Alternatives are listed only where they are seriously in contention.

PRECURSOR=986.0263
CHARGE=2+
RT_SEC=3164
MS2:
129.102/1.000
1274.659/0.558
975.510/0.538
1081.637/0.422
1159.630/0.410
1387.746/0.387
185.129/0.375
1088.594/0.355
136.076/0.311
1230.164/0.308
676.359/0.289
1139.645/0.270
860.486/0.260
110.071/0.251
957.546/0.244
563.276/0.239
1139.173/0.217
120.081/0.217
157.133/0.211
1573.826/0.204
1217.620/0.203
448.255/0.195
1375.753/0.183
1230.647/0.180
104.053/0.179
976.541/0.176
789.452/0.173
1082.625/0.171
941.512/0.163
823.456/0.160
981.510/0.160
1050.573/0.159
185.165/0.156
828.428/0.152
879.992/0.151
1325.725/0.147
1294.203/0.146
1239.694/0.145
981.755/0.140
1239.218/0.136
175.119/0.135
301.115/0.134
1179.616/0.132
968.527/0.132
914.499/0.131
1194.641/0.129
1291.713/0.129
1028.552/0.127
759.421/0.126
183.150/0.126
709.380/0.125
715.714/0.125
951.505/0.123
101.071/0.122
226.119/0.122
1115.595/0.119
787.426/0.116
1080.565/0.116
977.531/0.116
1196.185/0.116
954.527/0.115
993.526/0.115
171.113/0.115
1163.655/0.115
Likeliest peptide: IAVNGELDALDALLDSSVR
ID confidence: secure, 99%
Runners-up: none close
Modifications: none | Molecular formula: C84H143N23O31 | Cleavages seen: 13 of 18 | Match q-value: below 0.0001 | From protein: Ribosomal RNA small subunit methyltransferase H (rsmH, B2UPL0) | Organism: Akkermansia muciniphila | Precursor neutral mass: 1970.038 Da
Fragment assignments: {"a2": 157.13, "y1": 175.12, "b2": 185.13, "NGE internal": 301.12, "y4": 448.26, "y5": 563.28, "y6": 676.36, "y7": 789.45, "y8": 860.49, "y9": 975.51, "y10": 1088.59, "y11": 1159.63, "y12": 1274.66, "y13": 1387.75, "y15": 1573.83}

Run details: Organism(s): Akkermansia muciniphila ATCC BAA-835. The sample: strain: MucT (ATCC BAA-835); material: cells; medium: basal medium; treatment: vehicle control; time: 21 h. Protein cleavage by trypsin. Data were collected with HCD fragmentation on Orbitrap Exploris 480.